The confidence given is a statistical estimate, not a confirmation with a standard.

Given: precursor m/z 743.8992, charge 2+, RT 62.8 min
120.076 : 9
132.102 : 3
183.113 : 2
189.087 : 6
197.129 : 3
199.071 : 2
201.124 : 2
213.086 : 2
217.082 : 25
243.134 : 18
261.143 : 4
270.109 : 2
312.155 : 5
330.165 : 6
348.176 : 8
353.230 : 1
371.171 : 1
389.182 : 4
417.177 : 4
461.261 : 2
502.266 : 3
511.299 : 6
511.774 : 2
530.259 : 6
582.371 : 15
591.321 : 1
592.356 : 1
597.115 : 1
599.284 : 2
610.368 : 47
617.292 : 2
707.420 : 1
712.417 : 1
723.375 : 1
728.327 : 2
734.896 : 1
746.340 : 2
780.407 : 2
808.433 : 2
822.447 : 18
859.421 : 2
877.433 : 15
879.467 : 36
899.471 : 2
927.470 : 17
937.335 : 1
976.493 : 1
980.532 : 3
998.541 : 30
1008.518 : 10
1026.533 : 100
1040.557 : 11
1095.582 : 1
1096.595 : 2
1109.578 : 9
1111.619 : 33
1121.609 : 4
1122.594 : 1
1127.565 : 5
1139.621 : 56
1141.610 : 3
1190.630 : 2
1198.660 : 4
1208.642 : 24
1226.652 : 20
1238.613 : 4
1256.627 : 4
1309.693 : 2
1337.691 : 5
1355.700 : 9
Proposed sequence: VPRASVPDGFLSEL
P(correct): 99%
Chemical formula: C67H107N17O21; Precursor error: +0.7 ppm; Bonds covered: 11 of 13; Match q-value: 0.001; From protein: Macrophage migration inhibitory factor (MIF, P14174); Residues: 10-23; Taxon: Homo sapiens; Observed mass: 1485.784 Da
Labelled peaks: 132.102 -> y1, 183.113 -> internal LS-H2O, 189.087 -> internal SE-CO, 197.129 -> b2, 199.071 -> internal SE-H2O, 201.124 -> internal LS, 213.086 -> internal PD, 217.082 -> internal SE, 243.134 -> y2-H2O, 261.143 -> y2, 270.109 -> internal PDG, 312.155 -> internal VPD, 330.165 -> y3-H2O, 348.176 -> y3, 353.230 -> b3, 417.177 -> internal PDGF, 461.261 -> y4, 511.299 -> b5, 530.259 -> internal PDGFL, 582.371 -> a6, 592.356 -> b6-H2O, 610.368 -> b6, 617.292 -> internal PDGFLS, 707.420 -> b7, 734.896 -> precursor-H2O^2, 822.447 -> b8, 859.421 -> y8-H2O, 877.433 -> y8, 879.467 -> b9, 976.493 -> y9, 998.541 -> a10, 1008.518 -> b10-H2O, 1026.533 -> b10, 1111.619 -> a11, 1121.609 -> b11-H2O, 1122.594 -> b11-NH3, 1139.621 -> b11, 1198.660 -> a12, 1208.642 -> b12-H2O, 1226.652 -> b12, 1337.691 -> b13-H2O, 1355.700 -> b13

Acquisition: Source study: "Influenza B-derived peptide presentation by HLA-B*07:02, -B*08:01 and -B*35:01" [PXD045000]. In terms of species, the sample is from Homo sapiens. Sample details: strain: C1R.B*07:02; material: B-lymphoblastoid cells; genotype: transfected with HLA-B*07:02; treatment: uninfected; extract: HLA class I peptides immunopurified with W6/32 antibody; fraction: pool 3. Undigested sample; no protease applied. The mass spectrometer was Q Exactive.